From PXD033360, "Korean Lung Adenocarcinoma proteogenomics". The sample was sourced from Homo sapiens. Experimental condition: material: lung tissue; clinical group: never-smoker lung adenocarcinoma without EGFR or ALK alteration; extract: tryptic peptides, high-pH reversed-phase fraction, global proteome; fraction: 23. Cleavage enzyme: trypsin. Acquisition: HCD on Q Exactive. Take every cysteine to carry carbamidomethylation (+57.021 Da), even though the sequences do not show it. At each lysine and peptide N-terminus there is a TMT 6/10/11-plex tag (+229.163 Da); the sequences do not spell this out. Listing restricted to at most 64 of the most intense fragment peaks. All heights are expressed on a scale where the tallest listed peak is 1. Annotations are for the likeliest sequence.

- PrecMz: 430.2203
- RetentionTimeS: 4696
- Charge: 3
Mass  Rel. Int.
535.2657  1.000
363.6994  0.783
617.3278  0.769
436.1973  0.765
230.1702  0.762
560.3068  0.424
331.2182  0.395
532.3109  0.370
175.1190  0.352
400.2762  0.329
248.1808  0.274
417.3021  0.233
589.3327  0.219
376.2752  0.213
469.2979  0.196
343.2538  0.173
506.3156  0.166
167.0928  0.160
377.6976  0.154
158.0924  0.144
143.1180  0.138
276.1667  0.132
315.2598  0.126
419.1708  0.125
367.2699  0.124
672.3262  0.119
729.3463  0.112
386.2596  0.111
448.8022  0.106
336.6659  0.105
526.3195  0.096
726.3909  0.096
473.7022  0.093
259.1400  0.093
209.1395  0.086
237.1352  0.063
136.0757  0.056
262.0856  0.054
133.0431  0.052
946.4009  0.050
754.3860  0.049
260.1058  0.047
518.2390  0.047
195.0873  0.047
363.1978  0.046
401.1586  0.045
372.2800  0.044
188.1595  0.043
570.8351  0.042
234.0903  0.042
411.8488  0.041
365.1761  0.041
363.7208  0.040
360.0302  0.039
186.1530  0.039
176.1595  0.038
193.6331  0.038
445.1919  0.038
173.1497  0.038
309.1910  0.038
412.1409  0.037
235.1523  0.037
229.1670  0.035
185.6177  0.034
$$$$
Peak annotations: 535.2657 is y4, 617.3278 is b4, 436.1973 is y3, 230.1702 is cleaved tag, 560.3068 is b3, 532.3109 is a3, 175.1190 is y1, 400.2762 is b2, 589.3327 is a4, 343.2538 is b1, 167.0928 is int(GH-CO), 377.6976 is b5++, 158.0924 is y1-NH3, 276.1667 is y2, 315.2598 is a1, 419.1708 is y3-NH3, 672.3262 is y5, 729.3463 is y6, 336.6659 is y5++, 726.3909 is a5, 473.7022 is y8++, 259.1400 is y2-NH3, 209.1395 is int(HV-CO), 237.1352 is int(HV), 262.0856 is int(CT), 133.0431 is immonium C(cam), 946.4009 is y8, 754.3860 is b5, 260.1058 is int(VC), 518.2390 is y4-NH3, 195.0873 is int(GH), 372.2800 is a2, 234.0903 is int(CT-CO), 365.1761 is y6++, 445.1919 is y7++, 412.1409 is int(GCGH)
Possible sequences:
* LGCGHVCTR - 0.99
Modified residues: only the fixed ones
Calculated mass: 1287.6379 Da
Protein match: NFX1-type zinc finger-containing protein 1 (ZNFX1, Q9P2E3)
Organism: Homo sapiens
Order taken from the database: none